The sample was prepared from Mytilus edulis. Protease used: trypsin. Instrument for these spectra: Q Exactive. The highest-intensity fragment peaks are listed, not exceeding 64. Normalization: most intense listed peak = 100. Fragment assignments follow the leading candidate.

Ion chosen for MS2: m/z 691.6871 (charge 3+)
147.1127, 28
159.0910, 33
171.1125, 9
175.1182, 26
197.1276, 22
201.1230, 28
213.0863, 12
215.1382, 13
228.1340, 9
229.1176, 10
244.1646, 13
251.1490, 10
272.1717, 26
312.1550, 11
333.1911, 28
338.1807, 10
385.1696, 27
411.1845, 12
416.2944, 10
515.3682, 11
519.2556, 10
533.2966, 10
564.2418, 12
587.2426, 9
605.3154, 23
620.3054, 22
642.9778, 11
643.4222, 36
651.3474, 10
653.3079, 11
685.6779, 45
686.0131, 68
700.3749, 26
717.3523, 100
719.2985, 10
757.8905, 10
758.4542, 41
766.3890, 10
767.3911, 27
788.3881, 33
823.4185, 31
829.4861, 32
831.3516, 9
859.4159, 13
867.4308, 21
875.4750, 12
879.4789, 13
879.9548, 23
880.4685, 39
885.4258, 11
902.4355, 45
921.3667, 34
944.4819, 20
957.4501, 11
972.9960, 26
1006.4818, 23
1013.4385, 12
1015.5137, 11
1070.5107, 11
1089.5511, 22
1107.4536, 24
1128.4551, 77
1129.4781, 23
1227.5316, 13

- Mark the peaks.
  147.11	y1
416.29	y3
515.37	y4
643.42	y5
758.45	y6
829.49	y7
700.37	y12^2
757.89	y13^2
823.42	y14^2
879.95	y15^2
944.48	y16^2
973.00	y17^2
411.18	b4-NH3
1013.44	b9-NH3
1128.46	b10-NH3
564.24	b10-H2O^2
1227.53	b11-NH3
685.68	prec-H2O^3
686.01	prec-NH3^3

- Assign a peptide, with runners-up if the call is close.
  QGELMDRAEDVADQVLRK (firm)

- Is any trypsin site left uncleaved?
  Yes: after R7 and R17 (2 in all).

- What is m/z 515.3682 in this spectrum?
  For m/z 515.3682, the assignment is y4: the last 4 residues (VLRK), charge 1+.

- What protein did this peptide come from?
  ERV29 (MEDL_10644, A0A8S3QGC0), residues 4 to 21.